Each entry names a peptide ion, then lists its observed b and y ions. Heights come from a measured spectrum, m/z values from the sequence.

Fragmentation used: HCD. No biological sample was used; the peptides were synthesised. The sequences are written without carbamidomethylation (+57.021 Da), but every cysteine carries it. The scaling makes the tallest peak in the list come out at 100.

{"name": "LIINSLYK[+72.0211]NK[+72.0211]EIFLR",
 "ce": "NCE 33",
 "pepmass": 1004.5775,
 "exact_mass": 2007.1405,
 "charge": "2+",
 "mzs": [1781.980,1668.896,1554.853,1467.821,1354.737,1191.673,991.557,877.514,677.398,548.355,541.334,435.271,340.259,288.203,227.175,175.119],
 "intensities": [16,29,39,25,100,67,52,13,18,22,8,30,6,14,85,51],
 "ion": ["y13","y12","y11","y10","y9","y8","y7","y6","y5","y4","b5","y3","b3","y2","b2","y1"]}

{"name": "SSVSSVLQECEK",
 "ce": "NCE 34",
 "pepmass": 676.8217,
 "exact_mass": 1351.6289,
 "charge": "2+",
 "mzs": [1178.572,1079.504,992.472,905.440,806.371,693.287,565.229,448.204,436.186,403.689,361.172,276.155,274.140,175.071,147.113],
 "intensities": [11,90,48,33,100,39,50,3,46,3,11,8,27,32,12],
 "ion": ["y10","y9","y8","y7","y6","y5","y4","b5","y3","y6++","b4","y2","b3","b2","y1"]}

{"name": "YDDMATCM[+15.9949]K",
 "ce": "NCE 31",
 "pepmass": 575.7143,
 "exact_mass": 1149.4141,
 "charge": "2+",
 "mzs": [857.280,596.202,555.227,525.165,394.124,294.148,279.098,147.113],
 "intensities": [1,14,1,2,80,31,62,100],
 "ion": ["b7","b5","y4","b4","b3","y2","b2","y1"]}

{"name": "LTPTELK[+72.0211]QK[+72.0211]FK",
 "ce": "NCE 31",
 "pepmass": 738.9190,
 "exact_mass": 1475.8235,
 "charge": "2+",
 "mzs": [1363.747,1262.699,1183.657,1165.646,1064.599,935.556,822.472,682.377,631.853,622.356,583.327,542.282,532.803,494.297,468.282,428.245,413.239,294.181,215.139,147.113],
 "intensities": [2,25,2,19,21,25,23,10,100,23,2,3,1,13,3,2,15,22,25,56],
 "ion": ["y10","y9","b9","y8","y7","y6","y5","y10++","y9++","y4","y8++","b5","y7++","y3","y6++","b7++","b4","y2","b2","y1"]}

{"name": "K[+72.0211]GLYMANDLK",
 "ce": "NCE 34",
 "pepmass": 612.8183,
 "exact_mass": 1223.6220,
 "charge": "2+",
 "mzs": [1024.513,967.492,965.440,854.408,691.344,665.333,560.304,534.292,489.267,375.224,371.229,260.197,258.145,147.113],
 "intensities": [51,37,3,70,49,3,33,9,18,12,100,31,88,40],
 "ion": ["y9","y8","b8","y7","y6","b5","y5","b4","y4","y3","b3","y2","b2","y1"]}

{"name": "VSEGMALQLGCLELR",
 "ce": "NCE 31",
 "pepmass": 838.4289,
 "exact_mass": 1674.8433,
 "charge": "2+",
 "mzs": [1360.708,1303.686,1172.646,1101.609,988.524,986.498,860.466,747.382,745.379,690.360,688.333,417.246,373.172,288.203,187.108,175.119],
 "intensities": [13,6,59,48,67,24,100,62,3,16,11,9,5,10,17,55],
 "ion": ["y12","y11","y10","y9","y8","b10","y7","y6","y13++","y5","b7","y3","b4","y2","b2","y1"]}

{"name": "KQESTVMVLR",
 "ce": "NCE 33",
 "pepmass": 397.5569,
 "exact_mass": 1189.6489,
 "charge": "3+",
 "mzs": [804.392,673.352,617.380,574.283,518.312,473.235,403.234,387.271,386.203,288.203,259.660,257.161,237.121,194.139,175.119],
 "intensities": [1,6,9,16,100,4,4,59,7,42,1,6,1,1,64],
 "ion": ["b7","b6","y5","b5","y4","b4","y7++","y3","b3","y2","y4++","b2","b4++","y3++","y1"]}